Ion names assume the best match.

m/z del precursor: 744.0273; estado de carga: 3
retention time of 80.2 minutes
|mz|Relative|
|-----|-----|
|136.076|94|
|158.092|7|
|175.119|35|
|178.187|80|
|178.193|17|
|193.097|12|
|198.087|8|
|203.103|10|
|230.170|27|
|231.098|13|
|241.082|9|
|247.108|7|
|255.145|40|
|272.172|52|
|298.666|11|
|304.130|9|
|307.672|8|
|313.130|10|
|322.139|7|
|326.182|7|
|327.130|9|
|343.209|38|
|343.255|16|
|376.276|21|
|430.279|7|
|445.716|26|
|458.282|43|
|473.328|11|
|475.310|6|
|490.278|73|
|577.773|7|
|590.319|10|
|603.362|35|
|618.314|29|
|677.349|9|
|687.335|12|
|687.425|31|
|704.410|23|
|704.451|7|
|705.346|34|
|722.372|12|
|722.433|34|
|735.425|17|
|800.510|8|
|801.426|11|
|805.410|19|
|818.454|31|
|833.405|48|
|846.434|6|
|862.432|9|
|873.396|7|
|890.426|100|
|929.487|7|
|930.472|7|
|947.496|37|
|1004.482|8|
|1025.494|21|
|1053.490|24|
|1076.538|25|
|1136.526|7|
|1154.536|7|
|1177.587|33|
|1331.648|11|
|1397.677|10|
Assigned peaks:
ion	m/z
y1	175.119
y2	272.172
y3	343.209
y4	490.278
y5	603.362
y6	704.410
y7	818.454
y8	947.496
y9	1076.538
y10	1177.587
y12	1397.677
b1	343.255
b2	458.282
b3	618.314
b4	705.346
b5	833.405
b6	890.426
b7	1053.490
b8	1154.536
y1-NH3	158.092
y2-NH3	255.145
y3-NH3	326.182
y7-NH3	801.426
y8-H2O	929.487
y8-NH3	930.472
b4-H2O	687.335
b6-NH3	873.396
b8-H2O	1136.526
a3	590.319
a4	677.349
a5	805.410
a6	862.432
a7	1025.494
int(TE-CO)	203.103
int(TE)	231.098
int(GYT-H2O)	304.130
int(GYT)	322.139
imm. Y	136.076
whole tag	230.170
Proposed peptides:
1. (+229.16)-LDC(+57.02)SQGYTEENTIFAPR, high
Mods: a TMT 6/10/11-plex tag on the N-terminus and carbamidomethylation on C3
Formula: C93[13C]4H149N24[15N]O33S
Theoretical neutral mass: 2229.0575 Da
Intensity explained: 73%
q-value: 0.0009

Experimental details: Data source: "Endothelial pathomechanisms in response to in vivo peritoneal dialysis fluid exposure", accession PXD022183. Sample source (organism): Homo sapiens. Protease: trypsin. Fragmentation was carried out by HCD, with Q Exactive as the instrument.